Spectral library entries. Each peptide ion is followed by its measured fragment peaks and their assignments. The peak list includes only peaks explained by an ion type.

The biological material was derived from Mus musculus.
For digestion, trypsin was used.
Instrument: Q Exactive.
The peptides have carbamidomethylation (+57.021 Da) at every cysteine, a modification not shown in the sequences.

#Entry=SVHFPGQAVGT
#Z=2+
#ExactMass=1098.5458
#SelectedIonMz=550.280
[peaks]
- 824.3992 = 100 (b8)
- 110.0716 = 78 (immonium H)
- 159.0763 = 68 (y2-18)
- 120.0808 = 54 (immonium F)
- 753.3688 = 45 (b7)
- 471.2336 = 39 (b4)
- 324.1663 = 30 (b3)
- 102.0555 = 24 (y1-18)
- 177.0869 = 22 (y2)
- 159.1123 = 19 (a2)
- 923.4664 = 19 (b9)
- 807.3820 = 17 (b8-17)
- 120.0660 = 17 (y1)
- 101.0699 = 16 (immonium Q)
- 258.1448 = 16 (y3-18)
Est. probability: 0.99

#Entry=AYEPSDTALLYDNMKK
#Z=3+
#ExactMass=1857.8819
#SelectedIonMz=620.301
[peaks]
- 1495.7440 = 100 (y13)
- 207.1129 = 98 (a2)
- 136.0756 = 69 (immonium Y)
- 235.1075 = 43 (b2)
- 1606.7729 = 43 (y14-18)
- 798.3804 = 42 (y6)
- 129.1023 = 38 (y1-18)
- 911.4625 = 37 (y7)
- 1024.5470 = 26 (y8)
- 1398.6858 = 23 (y12)
- 1624.7755 = 18 (y14)
- 635.3206 = 12 (y5)
- 1311.6700 = 11 (y11)
- 300.1192 = 11 (internal-PSD)
- 585.2853 = 10 (internal-PSDTAL)
- 147.1126 = 10 (y1)
- 520.2910 = 10 (y4)
- 472.2024 = 9 (internal-PSDTA)
- 1196.6404 = 9 (y10)
- 1095.5809 = 9 (y9)
- 102.0554 = 8 (immonium E)
- 739.3724 = 7 (y13-18^2)
Est. probability: 0.99

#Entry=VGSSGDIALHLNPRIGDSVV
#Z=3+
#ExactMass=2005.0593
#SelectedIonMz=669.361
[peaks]
- 1906.9911 = 100 (y19)
- 129.1022 = 67 (a2)
- 1849.9763 = 38 (y18)
- 1762.9417 = 35 (y17)
- 1206.6522 = 34 (y11)
- 1675.9153 = 32 (y16)
- 157.0969 = 28 (b2)
- 1888.9879 = 24 (b19)
- 110.0715 = 22 (immonium H)
- 842.4750 = 20 (y8)
- 1069.5974 = 16 (y10)
- 1390.7644 = 16 (y13)
- 956.5106 = 16 (y9)
- 1319.7363 = 12 (y12)
- 1772.9109 = 11 (b18-17)
- 895.4630 = 10 (b18^2)
- 1503.8680 = 9 (y14)
Est. probability: 0.99

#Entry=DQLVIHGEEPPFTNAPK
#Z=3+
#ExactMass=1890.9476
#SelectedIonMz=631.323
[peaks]
- 871.4669 = 100 (y8)
- 120.0810 = 70 (immonium F)
- 1648.8682 = 59 (y15)
- 1323.6172 = 57 (y12)
- 774.4123 = 52 (y7)
- 244.0925 = 47 (b2)
- 129.1025 = 43 (y1-18)
- 110.0716 = 25 (immonium H)
- 1021.4906 = 18 (b9)
- 244.1654 = 17 (y2)
- 1436.7244 = 16 (y13)
- 227.0661 = 14 (b2-17)
- 147.1130 = 12 (y1)
- 1186.5762 = 11 (y11)
- 357.1767 = 11 (b3)
- 453.1724 = 10 (internal-HGEE)
- 892.4498 = 10 (b8)
- 677.3671 = 9 (y6)
Est. probability: 0.99